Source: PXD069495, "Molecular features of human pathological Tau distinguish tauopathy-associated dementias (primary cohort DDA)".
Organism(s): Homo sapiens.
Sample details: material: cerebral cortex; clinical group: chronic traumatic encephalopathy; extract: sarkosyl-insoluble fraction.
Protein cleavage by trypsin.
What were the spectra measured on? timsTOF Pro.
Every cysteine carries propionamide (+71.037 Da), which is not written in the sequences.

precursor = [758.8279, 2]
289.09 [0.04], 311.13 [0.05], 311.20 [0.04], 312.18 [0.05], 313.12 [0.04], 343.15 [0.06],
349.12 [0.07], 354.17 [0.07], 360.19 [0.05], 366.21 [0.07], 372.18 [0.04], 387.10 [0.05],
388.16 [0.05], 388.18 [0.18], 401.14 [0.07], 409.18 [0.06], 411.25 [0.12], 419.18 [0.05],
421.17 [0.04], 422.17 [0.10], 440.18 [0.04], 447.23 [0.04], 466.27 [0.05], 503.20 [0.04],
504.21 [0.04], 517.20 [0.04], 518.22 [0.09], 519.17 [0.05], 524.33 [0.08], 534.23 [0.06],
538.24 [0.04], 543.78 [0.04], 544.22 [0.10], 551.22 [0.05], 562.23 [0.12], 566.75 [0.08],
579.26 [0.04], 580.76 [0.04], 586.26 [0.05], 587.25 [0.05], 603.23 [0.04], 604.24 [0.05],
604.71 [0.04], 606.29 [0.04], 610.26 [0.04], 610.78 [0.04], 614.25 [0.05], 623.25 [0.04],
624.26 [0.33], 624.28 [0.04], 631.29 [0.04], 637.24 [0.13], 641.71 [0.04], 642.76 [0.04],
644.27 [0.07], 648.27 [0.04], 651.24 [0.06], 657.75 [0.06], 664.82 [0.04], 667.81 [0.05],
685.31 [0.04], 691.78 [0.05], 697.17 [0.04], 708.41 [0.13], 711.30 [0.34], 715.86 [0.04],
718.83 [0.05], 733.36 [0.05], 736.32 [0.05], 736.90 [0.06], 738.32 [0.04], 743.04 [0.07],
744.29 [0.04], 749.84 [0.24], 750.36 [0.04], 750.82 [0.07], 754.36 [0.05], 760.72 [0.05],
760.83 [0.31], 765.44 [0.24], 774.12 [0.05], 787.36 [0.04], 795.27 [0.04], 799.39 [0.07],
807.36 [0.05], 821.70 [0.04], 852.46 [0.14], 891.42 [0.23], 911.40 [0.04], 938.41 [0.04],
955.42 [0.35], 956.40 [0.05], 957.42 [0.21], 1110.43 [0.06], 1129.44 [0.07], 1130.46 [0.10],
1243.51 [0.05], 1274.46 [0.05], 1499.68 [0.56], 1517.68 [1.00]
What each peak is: 409.18: y3 +DM(+15.99)K, 624.26: y5 +SQ, 711.30: y6 +S, 955.42: y8 +PF, 1243.51: y10 +NC, 388.18: b4, 562.23: b5 +C, 421.17: y7-17^2, 891.42: y8-64, 544.22: b5-18, 360.19: a4
Sequences that fit: {"SSVNCPFSSQDM(+15.99)K": "very high"}
Chemical formula: C61H97N17O24S2
Monoisotopic mass: 1515.6334 Da
Precursor mass error: +5.2 ppm
Matched intensity: 21%
Organism: Homo sapiens